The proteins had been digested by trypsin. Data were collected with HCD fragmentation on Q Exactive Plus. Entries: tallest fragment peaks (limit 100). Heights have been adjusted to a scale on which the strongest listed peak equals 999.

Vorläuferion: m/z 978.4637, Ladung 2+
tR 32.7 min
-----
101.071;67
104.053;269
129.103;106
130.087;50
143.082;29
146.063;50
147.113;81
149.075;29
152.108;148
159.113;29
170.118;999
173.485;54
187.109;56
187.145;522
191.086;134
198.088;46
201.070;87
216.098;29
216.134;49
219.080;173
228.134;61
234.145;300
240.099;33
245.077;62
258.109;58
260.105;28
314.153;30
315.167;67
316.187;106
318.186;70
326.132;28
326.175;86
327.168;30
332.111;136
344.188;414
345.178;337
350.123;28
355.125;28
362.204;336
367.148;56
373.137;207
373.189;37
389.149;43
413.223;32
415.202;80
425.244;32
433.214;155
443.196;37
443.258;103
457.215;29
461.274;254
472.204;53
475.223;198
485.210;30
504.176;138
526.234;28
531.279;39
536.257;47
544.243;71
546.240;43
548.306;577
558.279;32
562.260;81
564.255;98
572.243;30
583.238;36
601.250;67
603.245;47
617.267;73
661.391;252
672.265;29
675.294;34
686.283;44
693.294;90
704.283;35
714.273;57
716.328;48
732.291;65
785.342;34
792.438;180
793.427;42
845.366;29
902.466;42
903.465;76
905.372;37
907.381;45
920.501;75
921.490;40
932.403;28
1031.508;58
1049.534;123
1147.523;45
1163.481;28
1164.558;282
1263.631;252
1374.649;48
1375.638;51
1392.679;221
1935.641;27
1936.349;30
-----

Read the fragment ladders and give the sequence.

Precursor (2+) at m/z 978.4637: neutral mass 1954.913 Da.

y series, reading in from the C-terminus, initial value water plus a proton (19.018):
y1 147.113: +128.095 = K
y2 234.145: +87.032 = S
y3 362.204: +128.059 = Q
y4 461.274: +99.070 = V
y5 548.306: +87.032 = S
y6 661.391: +113.085 = L/I
y7 792.438: +131.047 = M
y8 920.501: +128.063 = Q
y9 1049.534: +129.033 = E
y10 1164.558: +115.024 = D
y11 1263.631: +99.073 = V
y12 1392.679: +129.048 = E
The whole peptide (MH+) lies 563.24 above the last y ion, matching a gap of unknown composition

b series (read from the N-terminus; start 1.007, a proton):
b2 219.080: +218.073 = a gap that may be A + M(+15.99), or M + S (this step gives no order)
b3 350.123: +131.043 = M
b? 564.255: +214.132 = a gap that may be L/I + T (this step gives no order)
b? 693.294: +129.039 = E
b? 907.381: +214.087 = a gap that may be D + V (this step gives no order)

Putting the steps together: [218.073]M[214.132]EVDEQMLSVQSK. This is not a full sequence. I and L are not distinguished.

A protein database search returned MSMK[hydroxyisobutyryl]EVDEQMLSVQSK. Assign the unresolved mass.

The gap of 218.073 is MS, calculated 218.073.
The gap of 214.132 is K[hydroxyisobutyryl], calculated 214.132.
Whole peptide: calculated 1954.905 Da, measured 1954.913.

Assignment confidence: 90%
Peaks accounted for: {"147.113": "y(1)+", "234.145": "y(2)+", "362.204": "y(3)+", "461.274": "y(4)+", "548.306": "y(5)+", "661.391": "y(6)+", "792.438": "y(7)+", "920.501": "y(8)+", "1049.534": "y(9)+", "1164.558": "y(10)+", "1263.631": "y(11)+", "1392.679": "y(12)+", "219.080": "b(2)+", "350.123": "b(3)+", "564.255": "b(4)+", "693.294": "b(5)+", "907.381": "b(7)+", "129.103": "y(1)-H2O+", "130.087": "y(1)-NH3+", "216.134": "y(2)-H2O+", "345.178": "y(3)-NH3+", "443.258": "y(4)-H2O+", "531.279": "y(5)-NH3+", "903.465": "y(8)-NH3+", "1031.508": "y(9)-H2O+", "1147.523": "y(10)-NH3+", "1374.649": "y(12)-H2O+", "1375.638": "y(12)-NH3+", "201.070": "b(2)-H2O+", "332.111": "b(3)-H2O+", "546.240": "b(4)-H2O+", "675.294": "b(5)-H2O+", "191.086": "a(2)+", "536.257": "a(4)+", "159.113": "int SV-CO", "187.109": "int SV", "198.088": "int QS-H2O", "216.098": "int QS", "228.134": "int VQ", "240.099": "int EQ-H2O", "245.077": "int DE", "258.109": "int EQ", "315.167": "int SVQ", "355.125": "int DEQ-H2O", "373.137": "int DEQ", "373.189": "int QML", "389.149": "int EQM", "415.202": "int SMK[hydroxyisobutyryl]-H2O", "433.214": "int SMK[hydroxyisobutyryl]", "457.215": "int MK[hydroxyisobutyryl]E-H2O", "472.204": "int VDEQ", "475.223": "int MK[hydroxyisobutyryl]E", "504.176": "int DEQM", "558.279": "int K[hydroxyisobutyryl]EVD", "562.260": "int SMK[hydroxyisobutyryl]E", "101.071": "imm(Q)", "104.053": "imm(M)"}